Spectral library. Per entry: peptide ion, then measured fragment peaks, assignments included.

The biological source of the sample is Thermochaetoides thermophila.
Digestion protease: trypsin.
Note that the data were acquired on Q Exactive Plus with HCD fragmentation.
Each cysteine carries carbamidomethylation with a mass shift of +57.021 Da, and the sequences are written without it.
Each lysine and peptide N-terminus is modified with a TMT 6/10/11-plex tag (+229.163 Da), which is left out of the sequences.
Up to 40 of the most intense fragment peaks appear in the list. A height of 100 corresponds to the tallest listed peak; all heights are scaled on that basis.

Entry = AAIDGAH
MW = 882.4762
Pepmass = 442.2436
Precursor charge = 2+
(110.071 71) [imm(H)],
(156.076 100) [y1],
(158.092 3),
(173.467 6),
(175.119 23),
(220.644 5),
(227.113 7) [y2],
(230.170 28) [whole tag],
(248.180 26),
(273.211 3) [a1],
(284.135 10) [y3],
(301.206 11) [b1],
(315.259 6),
(327.673 9),
(343.253 8),
(344.249 4) [a2],
(370.219 4),
(372.243 22) [b2],
(376.275 24),
(399.160 4) [y4],
(433.239 3) [p-18(2+)],
(447.310 6),
(456.338 11),
(457.334 5) [a3],
(468.276 4),
(473.248 12),
(473.581 8),
(485.327 14) [b3],
(488.953 4),
(537.319 4),
(540.287 5),
(593.395 3),
(600.355 43) [b4],
(654.336 5),
(657.376 63) [b5],
(700.418 37) [a6],
(708.426 11),
(724.415 3),
(725.404 9),
(728.415 44) [b6]
//
Probability correct: 99%